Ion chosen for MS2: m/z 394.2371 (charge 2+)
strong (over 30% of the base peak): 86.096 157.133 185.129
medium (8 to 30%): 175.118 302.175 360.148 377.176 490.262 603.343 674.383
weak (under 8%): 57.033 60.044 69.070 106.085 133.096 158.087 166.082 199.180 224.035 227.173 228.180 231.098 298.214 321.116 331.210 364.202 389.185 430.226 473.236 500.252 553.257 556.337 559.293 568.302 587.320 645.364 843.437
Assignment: IALDISR - 0.35; LALDLSR - 0.35; something unlisted - 0.30
I/L variants: identical fragment masses.
Measured neutral mass: 786.460 Da
Matched peaks under the best match: 86.096: imm(L/I), 157.133: a2, 185.129: b2, 490.262: y4, 674.383: y6, 603.343: y5, 175.118: y1, 302.175: y5++, 60.044: imm(S), 473.236: y4-NH3, 298.214: b3

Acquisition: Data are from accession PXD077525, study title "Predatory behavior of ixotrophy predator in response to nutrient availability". The sample analysed here came from Saprospira sp. CCB-QB6. Experimental condition: strain: CCB-QB6; material: culture supernatant (secreted proteins); medium: high-nutrient; time: 9 h. Protease for the digest: trypsin. Spectra were recorded on 6550 iFunnel Q-TOF LC/MS using CID fragmentation.